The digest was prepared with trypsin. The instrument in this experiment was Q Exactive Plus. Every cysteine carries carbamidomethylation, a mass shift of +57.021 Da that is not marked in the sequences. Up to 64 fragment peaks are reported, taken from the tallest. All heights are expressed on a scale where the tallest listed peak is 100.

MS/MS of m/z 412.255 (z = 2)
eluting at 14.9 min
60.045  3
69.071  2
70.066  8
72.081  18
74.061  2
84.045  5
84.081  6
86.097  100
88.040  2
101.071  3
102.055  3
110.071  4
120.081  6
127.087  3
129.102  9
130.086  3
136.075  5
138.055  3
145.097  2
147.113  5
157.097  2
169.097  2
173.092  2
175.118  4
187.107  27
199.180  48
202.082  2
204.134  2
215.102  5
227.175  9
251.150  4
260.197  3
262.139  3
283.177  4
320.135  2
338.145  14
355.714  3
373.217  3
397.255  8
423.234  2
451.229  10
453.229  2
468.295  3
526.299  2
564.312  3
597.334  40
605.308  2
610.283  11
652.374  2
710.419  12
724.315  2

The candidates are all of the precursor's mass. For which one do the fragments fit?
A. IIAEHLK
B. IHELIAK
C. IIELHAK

A, i.e. IIAEHLK. b and y ions matched to peaks: 9 for A, 4 for B and 6 for C.

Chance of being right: 99%
Fragment assignments: imm(L/I) at 86.097, a2 at 199.180, y5 at 597.334, internal AEH at 338.145, y6 at 710.419, internal IAEH at 451.229, b2 at 227.175, y1-H2O at 129.102, y3 at 397.255, imm(K-NH3) at 84.081, y1 at 147.113, imm(E-H2O) at 84.045, imm(H) at 110.071, internal HL at 251.150, imm(E) at 102.055, y2 at 260.197, b5 at 564.312, y1-NH3 at 130.086, y6++ at 355.714, y4 at 526.299, internal AEH-H2O at 320.135